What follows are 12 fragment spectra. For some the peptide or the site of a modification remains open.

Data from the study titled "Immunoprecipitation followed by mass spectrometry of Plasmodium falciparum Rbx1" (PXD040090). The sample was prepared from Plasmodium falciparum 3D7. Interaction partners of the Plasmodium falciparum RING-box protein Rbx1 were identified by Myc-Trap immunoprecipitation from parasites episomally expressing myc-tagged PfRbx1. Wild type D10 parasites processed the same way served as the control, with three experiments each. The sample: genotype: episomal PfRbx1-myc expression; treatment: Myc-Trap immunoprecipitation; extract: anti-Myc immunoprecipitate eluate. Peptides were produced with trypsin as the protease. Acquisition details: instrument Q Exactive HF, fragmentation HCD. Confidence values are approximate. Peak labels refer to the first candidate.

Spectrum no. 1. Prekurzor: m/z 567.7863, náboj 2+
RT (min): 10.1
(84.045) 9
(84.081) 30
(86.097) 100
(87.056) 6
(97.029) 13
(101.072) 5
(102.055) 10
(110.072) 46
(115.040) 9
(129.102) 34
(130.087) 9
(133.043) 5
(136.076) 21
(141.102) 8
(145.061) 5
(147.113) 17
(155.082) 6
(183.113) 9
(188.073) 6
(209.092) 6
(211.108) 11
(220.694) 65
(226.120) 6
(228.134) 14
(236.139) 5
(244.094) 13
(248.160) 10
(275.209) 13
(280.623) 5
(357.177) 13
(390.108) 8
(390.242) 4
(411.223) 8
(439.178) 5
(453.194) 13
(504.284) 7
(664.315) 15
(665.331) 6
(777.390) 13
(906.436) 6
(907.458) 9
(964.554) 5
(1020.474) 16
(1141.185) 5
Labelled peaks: immonium L/I (86.097) | y1-18 (129.102) | immonium K-17 (84.081) | y1 (147.113) | y8 (1020.474) | y5 (664.315) | b2 (228.134) | y6 (777.390) | y2 (275.209) | b3 (357.177) | b2-17 (211.108) | immonium E (102.055) | y1-17 (130.087) | immonium E-18 (84.045) | internal C[Carbamidomethyl]ND (390.108) | y4 (504.284) | y7 (906.436) | immonium N (87.056) | immonium C(cam) (133.043) | y3 (390.242)
Best match: INELC[Carbamidomethyl]NDKK with an M+1 precursor, 99%
PTMs: carbamidomethylation on C5 | Molecular formula: C46H80N14O17S | Organism: Plasmodium falciparum

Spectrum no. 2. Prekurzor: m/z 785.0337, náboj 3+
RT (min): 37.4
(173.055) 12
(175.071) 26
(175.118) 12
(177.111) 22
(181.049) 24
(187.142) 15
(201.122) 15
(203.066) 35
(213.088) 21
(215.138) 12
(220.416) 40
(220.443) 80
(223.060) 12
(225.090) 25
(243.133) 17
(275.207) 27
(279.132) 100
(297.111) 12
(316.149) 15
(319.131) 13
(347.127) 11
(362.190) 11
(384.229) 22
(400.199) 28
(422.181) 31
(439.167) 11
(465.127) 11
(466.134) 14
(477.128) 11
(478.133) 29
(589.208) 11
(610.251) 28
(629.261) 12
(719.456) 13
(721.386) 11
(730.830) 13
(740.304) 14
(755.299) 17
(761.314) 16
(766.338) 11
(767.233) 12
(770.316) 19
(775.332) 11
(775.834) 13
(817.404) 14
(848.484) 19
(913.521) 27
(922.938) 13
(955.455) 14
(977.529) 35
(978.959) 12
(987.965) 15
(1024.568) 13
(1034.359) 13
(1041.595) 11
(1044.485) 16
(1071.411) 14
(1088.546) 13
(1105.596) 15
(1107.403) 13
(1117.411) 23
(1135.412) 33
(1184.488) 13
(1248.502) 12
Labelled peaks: y8 (977.529) | b2 (203.066) | b9 (1135.412) | y2 (275.207) | a2 (175.071) | b9-18 (1117.411) | y7 (848.484) | b3 (316.149) | y9 (1105.596) | b8 (1034.359) | a9 (1107.403) | y6 (719.456) | y9-17 (1088.546) | b10 (1248.502) | y9-64 (1041.595)
Best match: SDLEMQYETLQEELM[Oxidation]ALKK, carrying a potassium ion in place of a proton (+37.956 Da) at an undetermined site, 90%
Organism: Homo sapiens

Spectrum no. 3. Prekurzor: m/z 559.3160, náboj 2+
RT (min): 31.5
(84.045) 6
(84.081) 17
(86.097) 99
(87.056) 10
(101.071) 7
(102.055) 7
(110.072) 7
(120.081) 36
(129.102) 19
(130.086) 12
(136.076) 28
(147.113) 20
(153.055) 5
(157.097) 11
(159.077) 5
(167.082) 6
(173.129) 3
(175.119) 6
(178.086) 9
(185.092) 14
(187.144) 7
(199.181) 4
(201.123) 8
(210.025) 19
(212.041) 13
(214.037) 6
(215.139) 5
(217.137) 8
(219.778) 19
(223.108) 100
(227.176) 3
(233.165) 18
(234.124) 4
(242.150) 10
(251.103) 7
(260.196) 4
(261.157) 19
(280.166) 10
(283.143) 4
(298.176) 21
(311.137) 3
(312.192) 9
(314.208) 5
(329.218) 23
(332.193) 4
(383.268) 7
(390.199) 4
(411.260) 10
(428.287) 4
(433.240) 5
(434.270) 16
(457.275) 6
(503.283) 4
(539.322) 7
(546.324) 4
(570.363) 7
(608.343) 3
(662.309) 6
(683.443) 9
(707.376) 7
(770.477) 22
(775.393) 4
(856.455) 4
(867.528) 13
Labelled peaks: immonium L/I (86.097) | immonium F (120.081) | immonium Y (136.076) | y1 (147.113) | b2 (261.157) | y1-18 (129.102) | a2 (233.165) | immonium K-17 (84.081) | y1-17 (130.086) | immonium N (87.056) | y4 (433.240) | b7 (856.455) | y3 (332.193) | y5 (546.324)
Best match: IFFYLTANK with an M+1 precursor, 75%; or something else, 25%

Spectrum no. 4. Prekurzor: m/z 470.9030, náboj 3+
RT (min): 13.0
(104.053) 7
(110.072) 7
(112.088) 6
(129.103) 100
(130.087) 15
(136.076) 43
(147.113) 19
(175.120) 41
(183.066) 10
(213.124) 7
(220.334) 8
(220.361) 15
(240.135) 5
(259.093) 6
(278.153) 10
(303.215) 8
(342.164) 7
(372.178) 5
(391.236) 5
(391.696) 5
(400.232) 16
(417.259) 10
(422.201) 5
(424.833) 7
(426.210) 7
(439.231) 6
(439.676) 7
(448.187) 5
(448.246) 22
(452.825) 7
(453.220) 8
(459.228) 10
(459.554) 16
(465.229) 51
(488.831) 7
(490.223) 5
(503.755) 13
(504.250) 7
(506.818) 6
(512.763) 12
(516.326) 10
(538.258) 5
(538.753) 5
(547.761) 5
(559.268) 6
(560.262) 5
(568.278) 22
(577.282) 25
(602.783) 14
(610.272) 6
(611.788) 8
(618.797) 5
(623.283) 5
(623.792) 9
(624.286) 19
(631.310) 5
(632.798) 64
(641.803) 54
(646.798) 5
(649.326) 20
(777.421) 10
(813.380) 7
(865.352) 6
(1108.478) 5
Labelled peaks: y10-18^2 (632.798) | y10^2 (641.803) | prec-17^3 (465.229) | y1 (175.120) | y9^2 (577.282) | y7^2 (448.246) | y9-18^2 (568.278) | y3-17 (400.232) | y8-18^2 (503.755) | y8^2 (512.763) | y4 (516.326) | y3 (417.259) | y2 (303.215) | y8-17^2 (504.250) | y5^2 (342.164) | b7-17^2 (439.676) | internal EE (259.093) | y7-18^2 (439.231) | immonium R-17 (112.088) | b10-17^2 (610.272) | y6^2 (391.696) | b7^2 (448.187) | internal EEL (372.178) | b10^2 (618.797) | b9 (1108.478) | b2-18 (240.135)
Best match: KEEELVEVNKR with a calcium ion in place of two protons (+37.947 Da); the site is not settled, 90%

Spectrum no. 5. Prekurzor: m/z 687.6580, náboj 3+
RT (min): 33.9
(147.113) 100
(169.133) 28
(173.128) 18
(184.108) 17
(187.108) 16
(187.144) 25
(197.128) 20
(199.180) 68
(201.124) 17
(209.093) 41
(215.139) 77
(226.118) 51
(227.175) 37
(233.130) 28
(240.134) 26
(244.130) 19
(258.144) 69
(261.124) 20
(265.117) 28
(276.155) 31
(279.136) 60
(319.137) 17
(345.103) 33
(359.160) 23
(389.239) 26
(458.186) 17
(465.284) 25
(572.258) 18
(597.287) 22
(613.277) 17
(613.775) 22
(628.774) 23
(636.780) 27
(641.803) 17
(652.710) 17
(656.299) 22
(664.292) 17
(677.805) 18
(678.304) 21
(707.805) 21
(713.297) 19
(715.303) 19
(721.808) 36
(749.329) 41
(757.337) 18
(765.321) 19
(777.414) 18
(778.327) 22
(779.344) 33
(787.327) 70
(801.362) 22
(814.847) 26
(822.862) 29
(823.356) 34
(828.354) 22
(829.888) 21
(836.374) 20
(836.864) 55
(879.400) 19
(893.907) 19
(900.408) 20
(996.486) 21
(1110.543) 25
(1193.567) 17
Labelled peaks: y1 (147.113) | b14^2 (787.327) | y2-18 (258.144) | b15^2 (836.864) | b2-18 (226.118) | b13^2 (721.808) | y2 (276.155) | y3 (389.239) | b14-18^2 (778.327) | b15-17^2 (828.354) | y16-18^2 (900.408) | b13-17^2 (713.297) | b2 (244.130) | y7 (777.414) | y11^2 (641.803)
Best match: DKDTTFAPEQISAMVLEK, carrying a calcium ion in place of two protons (+37.947 Da) at an undetermined site, 90%
Organism: Plasmodium falciparum

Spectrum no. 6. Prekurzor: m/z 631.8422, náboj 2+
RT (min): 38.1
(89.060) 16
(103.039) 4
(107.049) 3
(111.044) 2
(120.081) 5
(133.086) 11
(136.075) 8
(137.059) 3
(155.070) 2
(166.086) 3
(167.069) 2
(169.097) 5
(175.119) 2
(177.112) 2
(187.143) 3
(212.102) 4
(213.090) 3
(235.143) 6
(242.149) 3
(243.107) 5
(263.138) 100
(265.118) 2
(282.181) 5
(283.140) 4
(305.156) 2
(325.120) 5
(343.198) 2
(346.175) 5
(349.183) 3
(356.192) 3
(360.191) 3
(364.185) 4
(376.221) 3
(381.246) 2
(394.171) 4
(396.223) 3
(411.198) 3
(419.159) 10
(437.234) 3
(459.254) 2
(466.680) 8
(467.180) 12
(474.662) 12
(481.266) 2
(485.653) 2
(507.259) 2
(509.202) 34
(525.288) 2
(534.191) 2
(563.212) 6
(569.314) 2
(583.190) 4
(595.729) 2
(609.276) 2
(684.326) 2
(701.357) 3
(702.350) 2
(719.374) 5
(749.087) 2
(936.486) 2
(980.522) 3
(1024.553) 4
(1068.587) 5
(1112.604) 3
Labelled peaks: b2 (263.138) | immonium Y (136.075) | a2 (235.143) | internal PAL (282.181) | b3-18 (346.175) | b6 (719.374) | immonium F (120.081) | b3 (364.185) | internal NPA (283.140) | b6-18 (701.357) | internal IQN (356.192) | y1 (166.086) | internal QNPA (411.198) | internal NPAL (396.223) | y3 (376.221) | b4-18 (459.254) | b6-17 (702.350) | internal TIQ (343.198)
Best match: VYTIQNPALPF, 99%
PTMs: none | Molecular formula: C61H91N13O16 | Organism: Plasmodium falciparum

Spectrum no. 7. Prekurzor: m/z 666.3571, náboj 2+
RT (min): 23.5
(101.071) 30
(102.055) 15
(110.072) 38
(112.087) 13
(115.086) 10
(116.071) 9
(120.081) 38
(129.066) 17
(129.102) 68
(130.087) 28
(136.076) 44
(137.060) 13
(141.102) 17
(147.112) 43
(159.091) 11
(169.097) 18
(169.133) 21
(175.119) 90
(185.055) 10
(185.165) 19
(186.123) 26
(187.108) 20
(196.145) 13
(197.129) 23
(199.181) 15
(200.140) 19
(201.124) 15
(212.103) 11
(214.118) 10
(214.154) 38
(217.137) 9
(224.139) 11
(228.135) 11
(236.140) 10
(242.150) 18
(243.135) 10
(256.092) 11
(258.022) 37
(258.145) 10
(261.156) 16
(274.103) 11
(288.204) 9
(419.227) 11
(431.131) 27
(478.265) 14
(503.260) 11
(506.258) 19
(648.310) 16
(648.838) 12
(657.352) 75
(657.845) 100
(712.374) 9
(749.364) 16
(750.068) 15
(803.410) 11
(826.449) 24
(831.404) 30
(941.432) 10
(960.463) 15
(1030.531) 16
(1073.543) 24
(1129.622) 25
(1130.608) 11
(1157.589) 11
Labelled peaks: prec-17^2 (657.845) | y1 (175.119) | prec-18^2 (657.352) | a2 (214.154) | a1 (101.071) | b7 (831.404) | y7 (826.449) | y9-17 (1073.543) | b4 (506.258) | b2 (242.150) | a4 (478.265) | immonium R-17 (112.087) | b10 (1157.589) | b2-18 (224.139) | y6-17 (712.374) | y2 (288.204)
Best match: QILEPNNVNLR + a sodium ion in place of a proton (+21.982 Da) (site open), 90%
Organism: Plasmodium falciparum

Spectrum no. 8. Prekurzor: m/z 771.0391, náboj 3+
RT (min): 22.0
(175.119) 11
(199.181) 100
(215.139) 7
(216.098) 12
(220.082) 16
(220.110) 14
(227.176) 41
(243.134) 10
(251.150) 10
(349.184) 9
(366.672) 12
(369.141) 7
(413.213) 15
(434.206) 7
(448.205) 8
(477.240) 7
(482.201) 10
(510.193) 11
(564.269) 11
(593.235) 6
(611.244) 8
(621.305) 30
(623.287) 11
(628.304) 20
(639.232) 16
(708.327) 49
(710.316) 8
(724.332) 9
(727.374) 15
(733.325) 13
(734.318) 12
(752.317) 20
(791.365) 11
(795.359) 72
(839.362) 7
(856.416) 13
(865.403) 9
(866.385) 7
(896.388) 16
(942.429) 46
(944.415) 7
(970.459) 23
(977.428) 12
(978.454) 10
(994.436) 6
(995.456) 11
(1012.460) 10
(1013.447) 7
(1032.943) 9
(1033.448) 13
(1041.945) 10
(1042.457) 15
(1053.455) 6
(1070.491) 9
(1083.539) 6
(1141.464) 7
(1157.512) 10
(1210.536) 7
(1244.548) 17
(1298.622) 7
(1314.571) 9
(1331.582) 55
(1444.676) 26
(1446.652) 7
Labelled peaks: y8 (970.459) | y5 (628.304) | b7-18 (896.388) | y6 (727.374) | y3 (413.213) | b6-18 (733.325) | y7 (856.416) | b6-17 (734.318) | b8-18 (995.456) | b10-18 (1210.536) | b3-18 (369.141) | y11 (1298.622) | y9 (1083.539)
Best match: Q[Deamidated]EQIHNYVTNLNEVSQHEK, 35%; or QEQIHN[Deamidated]YVTNLNEVSQHEK, 30%; or QEQ[Deamidated]IHNYVTNLNEVSQHEK, 10%; or QEQIHNYVTNLNEVSQHEK with an M+1 precursor, 5%; or something else, 20%
Organism: Plasmodium falciparum

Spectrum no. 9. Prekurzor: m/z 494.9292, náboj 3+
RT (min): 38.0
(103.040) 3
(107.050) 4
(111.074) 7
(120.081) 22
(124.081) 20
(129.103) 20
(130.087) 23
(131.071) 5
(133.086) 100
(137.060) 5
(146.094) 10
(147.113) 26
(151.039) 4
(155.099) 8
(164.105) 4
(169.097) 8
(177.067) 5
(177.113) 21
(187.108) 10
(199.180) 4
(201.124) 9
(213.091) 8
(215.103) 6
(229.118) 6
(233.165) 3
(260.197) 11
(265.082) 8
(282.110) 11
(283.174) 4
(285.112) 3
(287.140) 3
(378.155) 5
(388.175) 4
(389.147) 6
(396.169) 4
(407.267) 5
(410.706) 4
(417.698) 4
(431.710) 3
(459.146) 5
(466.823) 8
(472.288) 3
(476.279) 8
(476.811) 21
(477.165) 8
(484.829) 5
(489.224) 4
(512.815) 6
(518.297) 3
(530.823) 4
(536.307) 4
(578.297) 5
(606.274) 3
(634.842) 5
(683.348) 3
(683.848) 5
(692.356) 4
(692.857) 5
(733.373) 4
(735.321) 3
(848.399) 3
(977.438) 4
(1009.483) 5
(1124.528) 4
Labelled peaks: y1 (147.113) | y1-17 (130.087) | immonium F (120.081) | y1-18 (129.103) | y2 (260.197) | a2 (187.108) | b2 (215.103) | y11-17^2 (683.848) | y3 (407.267) | y11^2 iso1 (692.857) | y9^2 (578.297) | y10^2 (634.842) | y4 (536.307) | y11^2 (692.356) | y4-18 (518.297) | y11-18^2 (683.348)
Best match: VDLLNQEIEFLK with a sodium ion in place of a proton (+21.982 Da) (unlocalised), 90%
Organism: Homo sapiens

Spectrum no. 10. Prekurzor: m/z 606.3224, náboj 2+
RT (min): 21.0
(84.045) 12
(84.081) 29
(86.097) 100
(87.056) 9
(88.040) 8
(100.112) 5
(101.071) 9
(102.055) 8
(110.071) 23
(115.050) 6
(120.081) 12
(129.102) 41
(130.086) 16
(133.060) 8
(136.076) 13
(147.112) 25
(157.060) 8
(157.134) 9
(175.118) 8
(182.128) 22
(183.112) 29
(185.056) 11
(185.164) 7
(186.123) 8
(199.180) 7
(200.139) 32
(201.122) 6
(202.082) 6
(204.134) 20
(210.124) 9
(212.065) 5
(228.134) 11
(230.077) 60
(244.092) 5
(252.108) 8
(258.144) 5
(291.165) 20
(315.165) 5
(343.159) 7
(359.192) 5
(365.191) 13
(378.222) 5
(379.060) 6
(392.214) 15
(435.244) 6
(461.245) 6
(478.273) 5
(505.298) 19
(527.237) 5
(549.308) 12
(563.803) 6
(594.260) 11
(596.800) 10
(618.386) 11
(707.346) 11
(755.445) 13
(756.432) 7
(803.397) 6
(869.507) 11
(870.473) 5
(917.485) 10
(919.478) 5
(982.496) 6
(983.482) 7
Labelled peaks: immonium L/I (86.097) | b2 (230.077) | y1-18 (129.102) | internal IN-28 (200.139) | immonium K-17 (84.081) | y1 (147.112) | immonium H (110.071) | y2 (204.134) | y3 (291.165) | y5 (505.298) | y1-17 (130.086) | y4 (392.214) | y7 (755.445) | internal INH (365.191) | y10^2 (549.308) | b5 (594.260) | internal IN (228.134) | y6 (618.386) | b6 (707.346) | a1 (87.056) | y2-18 (186.123) | internal NH (252.108) | b3 (343.159) | b8^2 (461.245) | y8^2 (435.244) | b7-17 (803.397) | a2 (202.082) | internal INHI (478.273) | y7^2 (378.222) | b2-18 (212.065) | internal LTSG (359.192) | a3 (315.165)
Best match: NN[Deamidated]INHILTSGK, 70%; or N[Deamidated]NINHILTSGK, 25%
Positional isomers that this scan does not fully resolve.
Organism: Plasmodium falciparum

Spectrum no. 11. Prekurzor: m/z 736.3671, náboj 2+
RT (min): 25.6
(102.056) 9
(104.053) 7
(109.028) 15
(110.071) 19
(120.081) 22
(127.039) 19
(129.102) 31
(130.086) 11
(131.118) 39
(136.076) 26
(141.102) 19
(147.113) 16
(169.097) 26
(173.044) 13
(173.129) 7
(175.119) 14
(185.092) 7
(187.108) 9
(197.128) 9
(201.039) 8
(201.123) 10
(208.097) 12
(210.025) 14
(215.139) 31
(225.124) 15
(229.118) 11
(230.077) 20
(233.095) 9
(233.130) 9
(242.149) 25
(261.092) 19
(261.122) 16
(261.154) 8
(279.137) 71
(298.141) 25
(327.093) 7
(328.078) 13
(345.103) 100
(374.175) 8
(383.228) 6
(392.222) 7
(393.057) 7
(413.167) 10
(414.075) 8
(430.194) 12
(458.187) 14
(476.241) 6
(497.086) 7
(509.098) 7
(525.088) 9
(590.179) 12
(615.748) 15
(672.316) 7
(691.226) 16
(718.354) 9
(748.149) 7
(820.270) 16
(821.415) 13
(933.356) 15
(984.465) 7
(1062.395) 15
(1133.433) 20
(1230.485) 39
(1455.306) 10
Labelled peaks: y1-18 (129.102) | immonium Y (136.076) | immonium H (110.071) | b2 (261.092) | y1 (147.113) | y7 (821.415) | y1-17 (130.086) | a2 (233.095) | a1 (102.056) | b3 (374.175) | immonium M (104.053)
Best match: EMILYPIDHPDK with an M+1 precursor, 60%; or something else, 40%

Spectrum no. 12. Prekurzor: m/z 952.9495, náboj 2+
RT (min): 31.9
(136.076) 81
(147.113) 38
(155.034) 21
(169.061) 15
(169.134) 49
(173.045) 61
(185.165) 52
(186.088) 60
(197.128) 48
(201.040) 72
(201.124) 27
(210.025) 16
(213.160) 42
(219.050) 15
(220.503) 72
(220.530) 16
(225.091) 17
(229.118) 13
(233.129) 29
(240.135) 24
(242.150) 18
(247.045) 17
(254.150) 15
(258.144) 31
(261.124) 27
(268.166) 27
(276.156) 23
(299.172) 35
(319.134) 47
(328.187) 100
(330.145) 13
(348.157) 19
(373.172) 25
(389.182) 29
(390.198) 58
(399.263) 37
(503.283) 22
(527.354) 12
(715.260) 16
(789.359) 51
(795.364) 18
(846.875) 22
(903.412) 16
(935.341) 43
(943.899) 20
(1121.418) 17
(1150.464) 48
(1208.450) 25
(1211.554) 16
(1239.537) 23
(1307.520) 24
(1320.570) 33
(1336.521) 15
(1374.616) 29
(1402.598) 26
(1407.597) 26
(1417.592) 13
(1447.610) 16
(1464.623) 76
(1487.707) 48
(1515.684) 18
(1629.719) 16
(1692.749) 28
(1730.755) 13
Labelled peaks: none made
Best match: not identified